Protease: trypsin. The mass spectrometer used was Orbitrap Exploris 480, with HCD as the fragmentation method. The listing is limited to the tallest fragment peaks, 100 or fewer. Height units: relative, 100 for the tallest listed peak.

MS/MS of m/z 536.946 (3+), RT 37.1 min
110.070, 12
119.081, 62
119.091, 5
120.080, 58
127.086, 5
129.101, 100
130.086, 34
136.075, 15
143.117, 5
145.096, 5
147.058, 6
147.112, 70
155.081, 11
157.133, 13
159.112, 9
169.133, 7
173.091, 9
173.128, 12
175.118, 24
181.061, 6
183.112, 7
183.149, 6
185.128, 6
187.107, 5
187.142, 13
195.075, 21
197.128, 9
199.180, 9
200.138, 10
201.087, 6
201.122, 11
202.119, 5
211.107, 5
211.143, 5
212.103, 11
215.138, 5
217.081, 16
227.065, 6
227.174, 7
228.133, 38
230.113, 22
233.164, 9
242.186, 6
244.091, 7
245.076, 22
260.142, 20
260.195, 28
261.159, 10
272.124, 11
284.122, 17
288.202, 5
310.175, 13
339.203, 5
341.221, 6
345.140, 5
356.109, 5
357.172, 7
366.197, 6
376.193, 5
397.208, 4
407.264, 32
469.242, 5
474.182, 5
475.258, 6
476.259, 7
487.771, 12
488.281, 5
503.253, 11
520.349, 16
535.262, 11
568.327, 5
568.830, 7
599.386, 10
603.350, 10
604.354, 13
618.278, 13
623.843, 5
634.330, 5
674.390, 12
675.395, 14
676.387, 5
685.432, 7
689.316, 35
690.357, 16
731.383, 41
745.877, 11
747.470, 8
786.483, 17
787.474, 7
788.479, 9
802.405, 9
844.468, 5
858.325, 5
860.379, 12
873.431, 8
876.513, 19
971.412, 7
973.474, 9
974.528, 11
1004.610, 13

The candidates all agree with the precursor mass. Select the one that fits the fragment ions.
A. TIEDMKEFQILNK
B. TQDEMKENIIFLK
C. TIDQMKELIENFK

Answer: B, TQDEMKENIIFLK.

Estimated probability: 99%
Peak identities: 129.101 (y1-H2O); 147.112 (y1); 120.080 (imm. F); 130.086 (y1-NH3); 407.264 (y3); 260.195 (y2); 230.113 (b2); 876.513 (y7); 690.357 (y11^2); 520.349 (y4); 1004.610 (y8); 212.103 (b2-H2O); 745.877 (y12-NH3^2); 747.470 (y6); 242.186 (y2-H2O); 623.843 (y10-H2O^2); 202.119 (a2); 488.281 (int(NIIF)); 568.327 (y9^2); 345.140 (b3); 474.182 (b4)